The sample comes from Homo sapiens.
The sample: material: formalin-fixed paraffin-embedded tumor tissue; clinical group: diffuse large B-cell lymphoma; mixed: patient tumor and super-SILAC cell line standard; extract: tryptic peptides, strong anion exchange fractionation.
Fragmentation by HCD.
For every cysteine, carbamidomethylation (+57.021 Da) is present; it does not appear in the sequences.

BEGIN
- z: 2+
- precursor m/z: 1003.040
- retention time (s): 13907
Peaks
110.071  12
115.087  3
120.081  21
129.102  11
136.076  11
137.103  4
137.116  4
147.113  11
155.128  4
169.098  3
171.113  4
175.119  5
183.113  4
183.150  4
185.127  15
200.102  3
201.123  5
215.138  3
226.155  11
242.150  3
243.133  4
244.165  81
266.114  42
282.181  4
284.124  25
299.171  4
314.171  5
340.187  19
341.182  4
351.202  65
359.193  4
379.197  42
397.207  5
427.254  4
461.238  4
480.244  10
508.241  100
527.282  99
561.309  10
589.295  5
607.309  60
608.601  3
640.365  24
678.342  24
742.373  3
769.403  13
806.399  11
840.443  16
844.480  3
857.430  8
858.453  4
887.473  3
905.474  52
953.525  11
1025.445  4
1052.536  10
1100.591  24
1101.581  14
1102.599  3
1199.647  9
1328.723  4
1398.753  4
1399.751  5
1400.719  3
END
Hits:
1) (-17.03)-QGPLEVAQVFLAEIPADPK (near certain, 99%)
Modifications: cyclisation to pyroglutamate on the N-terminus | Elemental formula: C93H145N21O28 | Source protein: Dedicator of cytokinesis protein 8 (DOCK8, Q8NF50) | Location: 1987-2005 | Taxon: Homo sapiens | Observed mass: 2004.065 Da | Order not fixed by the main ion series: Q1-P3, P15-A16
Explained peaks:
147.113,y1
244.165,y2
359.193,y3
527.282,y5
640.365,y6
769.403,y7
840.443,y8
953.525,y9
1100.591,y10
1199.647,y11
1398.753,y13
266.114,b3
379.197,b4
508.241,b5
607.309,b6
678.342,b7
806.399,b8
905.474,b9
1052.536,b10
129.102,y1-H2O
226.155,y2-H2O
341.182,y3-H2O
589.295,b6-H2O
887.473,b9-H2O
351.202,a4
480.244,a5
169.098,int PA
171.113,int VA
185.127,int LA
200.102,int AQ
215.138,int LE-CO
243.133,int LE
282.181,int IPA
284.124,int PAD
299.171,int VAQ
314.171,int LAE
340.187,int PLE
397.207,int GPLE
427.254,int LAEI
461.238,int FLAE
120.081,imm F
1399.751,y13 isotope